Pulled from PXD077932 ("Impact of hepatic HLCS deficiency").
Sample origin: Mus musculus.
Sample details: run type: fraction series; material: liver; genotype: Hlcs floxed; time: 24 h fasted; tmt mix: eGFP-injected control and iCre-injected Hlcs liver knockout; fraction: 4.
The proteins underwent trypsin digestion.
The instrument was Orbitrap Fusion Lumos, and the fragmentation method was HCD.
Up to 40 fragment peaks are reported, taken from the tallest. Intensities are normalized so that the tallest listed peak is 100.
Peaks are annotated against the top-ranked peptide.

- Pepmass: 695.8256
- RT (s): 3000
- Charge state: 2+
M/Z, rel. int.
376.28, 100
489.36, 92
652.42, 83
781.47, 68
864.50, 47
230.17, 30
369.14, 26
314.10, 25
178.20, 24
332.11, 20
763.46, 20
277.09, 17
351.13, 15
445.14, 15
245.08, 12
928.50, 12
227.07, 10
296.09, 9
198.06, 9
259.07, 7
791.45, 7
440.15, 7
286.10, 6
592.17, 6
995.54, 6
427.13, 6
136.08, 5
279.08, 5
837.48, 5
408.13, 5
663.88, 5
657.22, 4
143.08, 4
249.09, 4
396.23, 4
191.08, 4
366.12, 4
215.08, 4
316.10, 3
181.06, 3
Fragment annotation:
- 376.28: y1
- 489.36: y2
- 652.42: y3
- 781.47: y4
- 928.50: y5
- 245.08: b2
- 332.11: b3
- 763.46: y4-H2O
- 864.50: y5-CH4SO
- 995.54: y6-CH4SO
- 227.07: b2-H2O
- 314.10: b3-H2O
- 445.14: b4-H2O
- 592.17: b5-H2O
- 249.09: internal M[Oxidation]E-CO
- 259.07: internal M[Oxidation]E-H2O
- 277.09: internal M[Oxidation]E
- 279.08: internal MM[Oxidation]
- 366.12: internal SMM[Oxidation]
- 408.13: internal MM[Oxidation]E
- 440.15: internal M[Oxidation]EY
- 136.08: imm. Y
- 230.17: cleaved tag
Suggested sequence: EDSMM[Oxidation]EYLK[TMT6plex]
Probability correct: 99%
Alternatives: none in contention
Monoisotopic mass: 1389.6359 Da; Intensity explained: 81%; Backbone bonds with an ion: 7 of 8; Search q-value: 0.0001; Species: Mus musculus